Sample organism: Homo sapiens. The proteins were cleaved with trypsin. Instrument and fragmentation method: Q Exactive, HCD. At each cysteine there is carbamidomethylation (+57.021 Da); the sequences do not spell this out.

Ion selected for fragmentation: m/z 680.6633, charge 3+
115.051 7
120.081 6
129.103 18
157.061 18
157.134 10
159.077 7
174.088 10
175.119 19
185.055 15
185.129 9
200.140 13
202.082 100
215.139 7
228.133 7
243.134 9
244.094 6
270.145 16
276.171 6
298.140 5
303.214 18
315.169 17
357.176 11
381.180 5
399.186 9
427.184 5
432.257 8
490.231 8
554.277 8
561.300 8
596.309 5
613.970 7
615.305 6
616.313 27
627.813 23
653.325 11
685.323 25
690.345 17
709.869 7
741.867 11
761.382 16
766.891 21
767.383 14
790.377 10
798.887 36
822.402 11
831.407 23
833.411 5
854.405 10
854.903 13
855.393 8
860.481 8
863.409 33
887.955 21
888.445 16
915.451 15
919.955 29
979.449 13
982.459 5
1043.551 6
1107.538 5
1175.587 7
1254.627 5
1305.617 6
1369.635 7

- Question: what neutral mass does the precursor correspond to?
  By the relation M = (m/z − 1.00728) × 3, M is 2038.968 Da.

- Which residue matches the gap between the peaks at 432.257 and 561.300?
  A gap of 129.043 fits glutamate (E), residue mass 129.043.

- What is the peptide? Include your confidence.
  SNLENIDFKM[Oxidation]AAEEEKR
How sure: 99%

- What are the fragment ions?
  y1 175.119, y2 303.214, y3 432.257, y4 561.300, y5 690.345, y6 761.382, y8 979.449, y8^2 490.231, y9 1107.538, y9^2 554.277, y10 1254.627, y10^2 627.813, y11 1369.635, y11^2 685.323, y12^2 741.867, y13^2 798.887, y14^2 863.409, y15^2 919.955, b2 202.082, b3 315.169, y8-CH4SO 915.451, y9-CH4SO 1043.551, y12-CH4SO^2 709.869, y13-CH4SO^2 766.891, y13-NH3^2 790.377, y14-CH4SO^2 831.407, y14-H2O^2 854.405, y14-NH3^2 854.903, y15-CH4SO^2 887.955, b2-NH3 185.055, b3-NH3 298.140, b4-NH3 427.184, b6-H2O 653.325, a2 174.088, internal NL-CO 200.140, internal LE-CO 215.139, internal NL 228.133, internal LE 243.134, internal EN 244.094, internal FK 276.171, internal NLE 357.176, imm(F) 120.081

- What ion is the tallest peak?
  It is b2 at m/z 202.082: the first 2 residues (SN), charge 1+.